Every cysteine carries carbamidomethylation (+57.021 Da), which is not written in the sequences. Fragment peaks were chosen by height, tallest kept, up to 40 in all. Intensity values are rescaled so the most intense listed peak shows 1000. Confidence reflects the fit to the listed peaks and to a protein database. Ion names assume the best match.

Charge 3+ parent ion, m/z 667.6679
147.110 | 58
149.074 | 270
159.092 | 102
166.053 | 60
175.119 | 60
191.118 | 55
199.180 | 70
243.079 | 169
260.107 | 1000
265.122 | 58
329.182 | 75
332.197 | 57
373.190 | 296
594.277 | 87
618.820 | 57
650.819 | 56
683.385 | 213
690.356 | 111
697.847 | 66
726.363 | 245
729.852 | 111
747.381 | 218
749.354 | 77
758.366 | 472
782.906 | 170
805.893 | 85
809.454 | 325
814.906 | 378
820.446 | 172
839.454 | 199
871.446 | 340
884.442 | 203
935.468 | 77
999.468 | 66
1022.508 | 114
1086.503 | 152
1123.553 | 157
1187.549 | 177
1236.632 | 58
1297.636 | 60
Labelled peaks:
260.107	b2
758.366	y15++
814.906	y16++
871.446	y17++
373.190	b3
726.363	y15-CH4SO++
747.381	y7
683.385	y7-CH4SO
884.442	y8
839.454	y17-CH4SO++
1187.549	y11
820.446	y8-CH4SO
782.906	y16-CH4SO++
243.079	b2-NH3
1123.553	y11-CH4SO
1086.503	y10
690.356	y6
729.852	y14++
594.277	y11++
805.893	y16-H2O++
935.468	y18++
749.354	y15-H2O++
329.182	internal LGSA
999.468	y9
175.119	y1
1236.632	y12-CH4SO
618.820	y12-CH4SO++
650.819	y12++
First choice: MQILGSALTSDHGPLGM(+15.99)TR, 0.99
Molecular formula: C83H141N25O28S2 | Calculated monoisotopic mass: 1999.9819 Da | Error: -0.0 ppm | Backbone bonds with an ion: 13 of 18 | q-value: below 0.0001

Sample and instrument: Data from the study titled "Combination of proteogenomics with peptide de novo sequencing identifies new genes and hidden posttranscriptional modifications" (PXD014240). The material is from Sordaria macrospora. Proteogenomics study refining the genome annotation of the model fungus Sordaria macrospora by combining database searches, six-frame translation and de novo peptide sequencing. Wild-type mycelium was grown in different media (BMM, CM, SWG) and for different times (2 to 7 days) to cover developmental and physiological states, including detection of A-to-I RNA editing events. Experimental condition: strain: R19027 (wild type); genotype: wild type; genome: PRJNA391581; material: mycelium; time: 7 days; medium: BMM liquid medium; method: trypsin digestion, pH 8. Protease for the digest: trypsin.